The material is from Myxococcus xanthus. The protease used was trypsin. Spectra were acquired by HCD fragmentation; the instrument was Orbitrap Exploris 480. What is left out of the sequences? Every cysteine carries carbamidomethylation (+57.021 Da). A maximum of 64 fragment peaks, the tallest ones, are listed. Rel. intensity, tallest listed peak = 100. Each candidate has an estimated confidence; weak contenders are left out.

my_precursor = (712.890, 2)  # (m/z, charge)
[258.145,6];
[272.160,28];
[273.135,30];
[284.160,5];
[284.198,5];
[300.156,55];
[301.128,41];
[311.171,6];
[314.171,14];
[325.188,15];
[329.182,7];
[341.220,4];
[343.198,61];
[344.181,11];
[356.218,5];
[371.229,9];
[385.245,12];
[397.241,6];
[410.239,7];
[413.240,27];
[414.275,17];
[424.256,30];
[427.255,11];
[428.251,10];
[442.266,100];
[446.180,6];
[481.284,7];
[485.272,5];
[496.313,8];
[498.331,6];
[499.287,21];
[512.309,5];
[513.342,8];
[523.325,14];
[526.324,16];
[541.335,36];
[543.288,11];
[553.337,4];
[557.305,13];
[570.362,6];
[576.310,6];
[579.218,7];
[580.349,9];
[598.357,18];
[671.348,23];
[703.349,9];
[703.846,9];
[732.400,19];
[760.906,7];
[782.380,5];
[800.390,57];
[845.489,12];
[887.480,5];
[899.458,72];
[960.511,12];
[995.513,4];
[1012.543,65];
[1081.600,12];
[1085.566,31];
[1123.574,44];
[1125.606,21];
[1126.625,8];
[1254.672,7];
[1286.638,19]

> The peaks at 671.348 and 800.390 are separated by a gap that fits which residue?
The residue mass of glutamate (E) is 129.043, which matches the gap of 129.042.

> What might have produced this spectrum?
VAEILVENGRPVE
Probability correct: 99%

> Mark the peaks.
- 272.160: a(3)
- 300.156: b(3)
- 314.171: int(AEI)
- 344.181: y(3)
- 356.218: int(EIL)
- 385.245: a(4)
- 413.240: b(4)
- 427.255: int(AEIL)
- 498.331: a(5)
- 526.324: b(5)
- 557.305: y(5)
- 671.348: y(6)
- 782.380: y(7)-H2O
- 800.390: y(7)
- 899.458: y(8)
- 995.513: y(9)-NH3
- 1012.543: y(9)
- 1081.600: b(10)
- 1254.672: y(11)